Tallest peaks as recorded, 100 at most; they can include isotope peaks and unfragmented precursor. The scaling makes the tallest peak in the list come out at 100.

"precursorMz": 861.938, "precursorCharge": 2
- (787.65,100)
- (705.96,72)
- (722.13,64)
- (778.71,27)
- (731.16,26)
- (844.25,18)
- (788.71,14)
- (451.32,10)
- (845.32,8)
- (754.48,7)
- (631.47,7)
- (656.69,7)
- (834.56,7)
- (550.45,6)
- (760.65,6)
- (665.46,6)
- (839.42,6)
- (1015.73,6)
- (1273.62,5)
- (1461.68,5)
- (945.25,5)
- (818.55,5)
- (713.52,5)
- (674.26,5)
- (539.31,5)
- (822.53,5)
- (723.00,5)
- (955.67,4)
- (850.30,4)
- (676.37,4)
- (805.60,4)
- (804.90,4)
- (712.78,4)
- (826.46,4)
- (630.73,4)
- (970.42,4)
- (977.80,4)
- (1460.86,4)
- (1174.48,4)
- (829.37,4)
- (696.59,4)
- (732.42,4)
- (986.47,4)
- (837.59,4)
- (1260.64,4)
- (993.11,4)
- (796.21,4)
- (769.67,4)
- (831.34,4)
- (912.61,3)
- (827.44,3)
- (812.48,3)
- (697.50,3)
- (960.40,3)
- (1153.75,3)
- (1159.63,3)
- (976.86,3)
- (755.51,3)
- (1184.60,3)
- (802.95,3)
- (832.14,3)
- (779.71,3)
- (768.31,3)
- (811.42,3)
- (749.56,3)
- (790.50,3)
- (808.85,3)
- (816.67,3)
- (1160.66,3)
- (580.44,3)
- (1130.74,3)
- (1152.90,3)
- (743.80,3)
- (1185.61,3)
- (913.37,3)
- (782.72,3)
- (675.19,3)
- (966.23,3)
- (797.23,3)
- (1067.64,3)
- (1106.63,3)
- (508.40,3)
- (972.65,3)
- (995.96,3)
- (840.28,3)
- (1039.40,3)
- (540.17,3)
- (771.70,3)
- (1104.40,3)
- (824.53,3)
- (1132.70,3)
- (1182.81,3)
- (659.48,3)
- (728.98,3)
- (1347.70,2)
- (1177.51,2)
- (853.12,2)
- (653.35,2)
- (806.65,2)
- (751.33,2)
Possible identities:
#1 [TMTpro]-SFGGGTGSGFTSLLM: 0.85
Molecular formula: C70[13C]7H120N16[15N]2O24S; Theoretical neutral mass: 1721.8619 Da; Matched intensity: 5%; Cleavages seen: 8 of 14; Cleavage: one end was not made by the enzyme; Order taken from the database: S1-F2, G5-T6, G7-S8, G9-F10, L14-M15
Identified fragments:
- b2, 539.31
- b13, 1460.86
- b11, 1260.64
- b10, 1159.63
- y13, 1184.60
- y7, 768.31
- b6, 811.42
- b10 isotope, 1160.66
- y13 isotope, 1185.61
- b12, 1347.70
- b4, 653.35

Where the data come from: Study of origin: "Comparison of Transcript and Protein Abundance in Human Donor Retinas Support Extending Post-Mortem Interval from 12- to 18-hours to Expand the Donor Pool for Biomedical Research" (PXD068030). The sample was obtained from Homo sapiens. Sample conditions: material: retina (macular punch inferior to fovea); mixed in multiplex: post-mortem interval 12 h and 18 h, 7 donors; fraction: high pH fraction 30% acetonitrile. Digestion protease: trypsin. MS2 spectra: CID, acquired on Orbitrap Eclipse. Fragment masses are of low resolution, good to about 0.5 m/z.